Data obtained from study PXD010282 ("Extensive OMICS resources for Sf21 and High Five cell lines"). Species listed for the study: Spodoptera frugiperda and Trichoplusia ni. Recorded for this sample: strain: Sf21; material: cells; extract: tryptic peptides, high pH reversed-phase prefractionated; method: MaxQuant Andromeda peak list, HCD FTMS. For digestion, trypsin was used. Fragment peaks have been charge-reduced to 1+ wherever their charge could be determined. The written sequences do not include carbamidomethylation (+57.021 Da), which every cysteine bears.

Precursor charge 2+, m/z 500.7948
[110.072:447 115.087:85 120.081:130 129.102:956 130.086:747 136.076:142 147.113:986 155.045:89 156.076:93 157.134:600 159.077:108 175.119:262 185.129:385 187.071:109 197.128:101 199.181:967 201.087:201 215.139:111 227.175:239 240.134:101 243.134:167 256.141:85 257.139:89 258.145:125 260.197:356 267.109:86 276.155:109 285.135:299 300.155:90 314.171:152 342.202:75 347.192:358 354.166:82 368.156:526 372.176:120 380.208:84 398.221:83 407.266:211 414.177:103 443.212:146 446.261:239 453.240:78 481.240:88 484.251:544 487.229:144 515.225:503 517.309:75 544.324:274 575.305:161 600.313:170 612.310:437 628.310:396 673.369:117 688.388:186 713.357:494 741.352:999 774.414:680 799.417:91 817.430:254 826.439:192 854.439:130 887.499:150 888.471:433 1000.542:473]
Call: ILTEHFIK (85%) or LLTEHFLK (15%)
I/L variants: identical fragment masses.
Mods: none | Elemental formula: C48H77N11O12 | Precursor mass error: -0.3 ppm | Matched intensity: 43% | Neutral mass: 999.575 Da
Matched peaks (best match): {"147.11": "y1", "199.18": "a2", "129.10": "y1-H2O", "130.09": "y1-NH3", "774.41": "y6", "368.16": "int TEH", "515.23": "int TEHF", "110.07": "imm. H", "260.20": "y2", "544.32": "y4", "227.18": "b2", "407.27": "y3", "887.50": "y7", "120.08": "imm. F", "673.37": "y5", "414.18": "int EHF", "481.24": "int LTEH", "398.22": "int HFI"}